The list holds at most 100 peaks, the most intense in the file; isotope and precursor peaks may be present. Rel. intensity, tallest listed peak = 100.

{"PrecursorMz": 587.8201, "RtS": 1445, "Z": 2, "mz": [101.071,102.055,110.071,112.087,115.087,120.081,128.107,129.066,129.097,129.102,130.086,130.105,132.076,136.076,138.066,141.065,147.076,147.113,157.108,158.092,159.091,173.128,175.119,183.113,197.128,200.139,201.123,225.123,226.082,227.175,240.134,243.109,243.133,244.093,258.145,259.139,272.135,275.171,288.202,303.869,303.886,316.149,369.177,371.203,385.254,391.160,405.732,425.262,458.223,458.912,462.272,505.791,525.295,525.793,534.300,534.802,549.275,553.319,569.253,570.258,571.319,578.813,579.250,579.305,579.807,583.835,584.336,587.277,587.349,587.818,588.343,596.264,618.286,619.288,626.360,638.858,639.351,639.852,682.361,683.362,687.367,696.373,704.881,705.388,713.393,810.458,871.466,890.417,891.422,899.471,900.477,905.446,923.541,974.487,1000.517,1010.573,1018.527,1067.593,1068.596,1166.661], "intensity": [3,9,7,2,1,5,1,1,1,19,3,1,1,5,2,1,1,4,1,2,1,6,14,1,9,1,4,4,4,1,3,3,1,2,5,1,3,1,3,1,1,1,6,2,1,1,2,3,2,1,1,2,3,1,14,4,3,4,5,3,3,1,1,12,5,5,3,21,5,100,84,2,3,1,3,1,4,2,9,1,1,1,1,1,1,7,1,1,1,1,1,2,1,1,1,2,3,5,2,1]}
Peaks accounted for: 175.119 (y1), 549.275 (y4), 905.446 (y8), 1018.527 (y9), 626.360 (b6), 713.393 (b7), 899.471 (b8), 1000.517 (b9), 157.108 (y1-H2O), 158.092 (y1-NH3), 259.139 (y2-NH3), 696.373 (b7-NH3), 578.813 (prec-H2O(2+)), 579.305 (prec-NH3(2+)), 587.818 (prec(2+)), 102.055 (imm E), 112.087 (imm R-NH3), 159.091 (imm W), 579.807 (prec-NH3(2+) 13C), 900.477 (b8 13C)
Matches:
- RLGVAESWTR 99%
Mods: none | Elemental formula: C51H83N17O15 | Precursor error: +0.2 ppm | Intensity explained: 33% | Cleavages seen: 6 of 9 | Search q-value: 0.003 | Protein: Peptidyl-tRNA hydrolase (PTRH1, Q86Y79) | Species: Homo sapiens | Order not fixed by the main ion series: G3-E6

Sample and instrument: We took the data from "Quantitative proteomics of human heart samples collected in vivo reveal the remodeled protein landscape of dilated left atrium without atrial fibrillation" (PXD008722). Sample species: Homo sapiens. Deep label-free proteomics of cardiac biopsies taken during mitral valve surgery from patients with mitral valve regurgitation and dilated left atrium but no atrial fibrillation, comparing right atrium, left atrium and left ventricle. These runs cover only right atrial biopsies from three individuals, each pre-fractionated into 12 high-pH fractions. Conditions of this sample: material: right atrium biopsy; clinical group: mitral valve regurgitation; fraction: 6. Digestion was done with trypsin. The instrument in this experiment was Q Exactive; ions were fragmented by HCD.